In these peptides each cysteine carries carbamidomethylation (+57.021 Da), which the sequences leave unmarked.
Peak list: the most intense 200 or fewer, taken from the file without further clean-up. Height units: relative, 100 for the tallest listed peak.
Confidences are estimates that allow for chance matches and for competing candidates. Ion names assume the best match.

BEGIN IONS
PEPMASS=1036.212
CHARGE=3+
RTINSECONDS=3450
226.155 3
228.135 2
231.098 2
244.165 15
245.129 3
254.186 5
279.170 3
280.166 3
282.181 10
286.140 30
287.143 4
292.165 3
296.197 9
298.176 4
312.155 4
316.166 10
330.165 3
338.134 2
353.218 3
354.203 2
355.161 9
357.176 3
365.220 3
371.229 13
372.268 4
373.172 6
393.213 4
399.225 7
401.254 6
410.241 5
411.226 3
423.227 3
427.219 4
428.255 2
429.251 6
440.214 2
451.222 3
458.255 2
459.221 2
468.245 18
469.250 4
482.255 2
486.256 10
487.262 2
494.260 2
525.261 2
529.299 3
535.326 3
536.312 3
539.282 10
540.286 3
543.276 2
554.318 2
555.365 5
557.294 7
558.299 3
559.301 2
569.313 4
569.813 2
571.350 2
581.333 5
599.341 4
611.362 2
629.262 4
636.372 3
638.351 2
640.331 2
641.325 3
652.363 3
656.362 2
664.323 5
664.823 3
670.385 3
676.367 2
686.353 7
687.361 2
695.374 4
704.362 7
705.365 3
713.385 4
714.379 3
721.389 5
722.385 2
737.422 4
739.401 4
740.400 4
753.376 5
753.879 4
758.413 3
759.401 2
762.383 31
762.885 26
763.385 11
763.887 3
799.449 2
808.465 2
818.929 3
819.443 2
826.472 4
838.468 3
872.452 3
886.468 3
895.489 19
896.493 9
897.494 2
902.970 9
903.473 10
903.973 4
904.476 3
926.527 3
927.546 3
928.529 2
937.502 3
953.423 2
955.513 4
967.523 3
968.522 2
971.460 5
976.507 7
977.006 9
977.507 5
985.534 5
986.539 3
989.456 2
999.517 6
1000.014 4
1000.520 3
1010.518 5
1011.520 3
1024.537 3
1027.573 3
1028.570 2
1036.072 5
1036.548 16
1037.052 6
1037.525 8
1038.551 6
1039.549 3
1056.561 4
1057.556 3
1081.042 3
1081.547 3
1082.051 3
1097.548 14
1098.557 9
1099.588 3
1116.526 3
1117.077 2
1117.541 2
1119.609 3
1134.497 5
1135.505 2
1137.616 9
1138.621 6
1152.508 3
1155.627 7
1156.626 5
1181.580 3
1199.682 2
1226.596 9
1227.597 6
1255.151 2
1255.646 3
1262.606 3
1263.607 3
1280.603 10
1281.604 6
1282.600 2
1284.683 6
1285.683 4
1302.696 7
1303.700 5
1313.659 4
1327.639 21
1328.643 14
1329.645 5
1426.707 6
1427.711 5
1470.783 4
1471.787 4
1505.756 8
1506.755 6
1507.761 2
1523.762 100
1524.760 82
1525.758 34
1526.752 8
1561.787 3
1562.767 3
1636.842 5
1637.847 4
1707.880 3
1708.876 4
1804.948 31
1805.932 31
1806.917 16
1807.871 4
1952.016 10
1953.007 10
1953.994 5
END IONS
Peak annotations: 244.17 = y2+ +PK | 535.33 = y4+ +YK | 636.37 = y5+ +T | 737.42 = y6+ +T | 838.47 = y7+ +T | 895.49 = y8+ +G | 1010.52 = y9+ +D | 1097.55 = y10+ +S | 1226.60 = y11+ +E | 1327.64 = y12+ +T | 664.32 = y12++ | 1426.71 = y13+ +V | 1523.76 = y14+ +P | 762.38 = y14++ | 1636.84 = y15+ +I | 818.93 = y15++ | 1707.88 = y16+ +A | 1804.95 = y17+ +P | 902.97 = y17++ | 1952.02 = y18+ +F | 976.51 = y18++ | 286.14 = b3+ +LGD | 399.23 = b4+ +I | 486.26 = b5+ +S | 599.34 = b6+ +I | 656.36 = b7+ +G | 713.39 = b8+ +G | 826.47 = b9+ +I | 955.51 = b10+ +E | 1056.56 = b11+ +T | 1155.63 = b12+ +V | 1302.70 = b13+ +F | 1470.78 = b15+ +PA | 226.16 = y2-H2O+ | 411.23 = y7-NH3++ | 1505.76 = y14-H2O+ | 753.38 = y14-H2O++ | 468.25 = b5-H2O+ | 581.33 = b6-H2O+ | 638.35 = b7-H2O+ | 695.37 = b8-H2O+ | 808.47 = b9-H2O+ | 937.50 = b10-H2O+ | 1038.55 = b11-H2O+ | 1137.62 = b12-H2O+ | 1284.68 = b13-H2O+ | 371.23 = a4+ | 571.35 = a6+ | 1028.57 = a11+ | 228.14 = int. IGG | 231.10 = int. ET | 245.13 = int. FP | 280.17 = int. PVT-H2O | 282.18 = int. PAI | 292.17 = int. YK | 298.18 = int. PVT | 312.16 = int. ETV-H2O | 316.17 = int. FPA | 330.17 = int. ETV | 357.18 = int. GGIE | 373.17 = int. GDIS | 393.21 = int. TYK | 427.22 = int. PVTE | 429.25 = int. FPAI | 494.26 = int. TTYK | 287.14 = b3+ isotope | 469.25 = b5-H2O+ isotope | 487.26 = b5+ isotope | 664.82 = y12++ isotope | 753.88 = y14-H2O++ isotope | 762.89 = y14++ isotope | 763.39 = y14++ 2nd isotope | 763.89 = y14++ 3rd isotope | 896.49 = y8+ isotope | 897.49 = y8+ 2nd isotope | 903.47 = y17++ isotope | 903.97 = y17++ 2nd isotope | 904.48 = y17++ 3rd isotope | 977.01 = y18++ isotope | 977.51 = y18++ 2nd isotope | 1011.52 = y9+ isotope | 1039.55 = b11-H2O+ isotope | 1057.56 = b11+ isotope | 1098.56 = y10+ isotope | 1138.62 = b12-H2O+ isotope | 1156.63 = b12+ isotope | 1227.60 = y11+ isotope | 1285.68 = b13-H2O+ isotope | 1303.70 = b13+ isotope | 1328.64 = y12+ isotope | 1329.65 = y12+ 2nd isotope | 1427.71 = y13+ isotope | 1471.79 = b15+ isotope | 1506.76 = y14-H2O+ isotope | 1507.76 = y14-H2O+ 2nd isotope | 1524.76 = y14+ isotope | 1525.76 = y14+ 2nd isotope | 1526.75 = y14+ 3rd isotope | 1637.85 = y15+ isotope | 1708.88 = y16+ isotope | 1953.01 = y18+ isotope | 1953.99 = y18+ 2nd isotope
Leading candidate: LGDISIGGIETVFPAIPVTESDGTTTYKPK, 0.99
Modified residues: none
Calculated monoisotopic mass: 3105.6122 Da
Bonds covered: 25 of 29
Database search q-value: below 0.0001
Protein: Cytochrome bc1 complex Rieske iron-sulfur subunit (qcrA, Q0RFJ3)
Protein positions: 270-299
Organism: Frankia alni
Residues whose order the peaks leave open: L1-D3, Y27-K28, P29-K30

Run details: The sample originates from Frankia alni ACN14a. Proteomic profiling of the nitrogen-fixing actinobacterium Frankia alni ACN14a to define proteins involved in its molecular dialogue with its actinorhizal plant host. Experimental condition: strain: ACN14a. enzyme=trypsin. The experiment used Q Exactive as its mass spectrometer.